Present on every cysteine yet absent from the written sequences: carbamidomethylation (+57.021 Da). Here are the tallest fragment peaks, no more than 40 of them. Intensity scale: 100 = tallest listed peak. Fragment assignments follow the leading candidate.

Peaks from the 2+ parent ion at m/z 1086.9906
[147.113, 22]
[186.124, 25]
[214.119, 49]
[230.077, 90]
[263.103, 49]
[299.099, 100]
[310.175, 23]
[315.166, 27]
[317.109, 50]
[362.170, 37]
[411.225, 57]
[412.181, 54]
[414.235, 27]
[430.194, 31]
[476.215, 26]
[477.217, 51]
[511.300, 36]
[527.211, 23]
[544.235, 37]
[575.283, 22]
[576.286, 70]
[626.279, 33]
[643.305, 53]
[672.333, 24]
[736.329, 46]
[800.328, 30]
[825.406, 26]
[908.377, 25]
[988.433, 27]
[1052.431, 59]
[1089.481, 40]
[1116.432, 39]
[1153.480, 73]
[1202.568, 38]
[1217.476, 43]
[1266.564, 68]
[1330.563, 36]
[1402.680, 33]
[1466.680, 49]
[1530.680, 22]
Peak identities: 147.113 [y_1], 186.124 [internal NV-CO], 214.119 [internal NV], 230.077 [b_2], 299.099 [b_3-H2O], 315.166 [internal SLN], 317.109 [b_3], 412.181 [b_4-H2O], 414.235 [internal SLNV], 430.194 [b_4], 527.211 [b_5-NH3], 544.235 [b_5], 626.279 [b_6-NH3], 643.305 [b_6], 736.329 [y_7-CH4SO], 800.328 [y_7], 825.406 [b_8-H2O], 908.377 [y_9-CH4SO], 1052.431 [y_11-CH4SO], 1116.432 [y_11], 1153.480 [y_12-CH4SO], 1217.476 [y_12], 1266.564 [y_13-CH4SO], 1330.563 [y_13], 1466.680 [y_15-CH4SO], 1530.680 [y_15]
Suggested sequence: NDSLNVSIITGSGDGM(+15.99)M(+15.99)NTSK
How sure: firm, 99%
Other candidates: -
Calculated mass: 2171.9675 Da
Mass error: -0.4 ppm
Explained intensity: 68%
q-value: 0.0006
Precursor neutral mass: 2171.967 Da
Stretches of unproven order: N1-D2, S7-I8, G11-D14, G15-S20

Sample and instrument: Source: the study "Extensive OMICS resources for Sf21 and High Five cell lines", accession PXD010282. The study's record names Spodoptera frugiperda and Trichoplusia ni. Digestion: trypsin. Where isotope peaks gave a fragment's charge, it was converted to its singly charged m/z.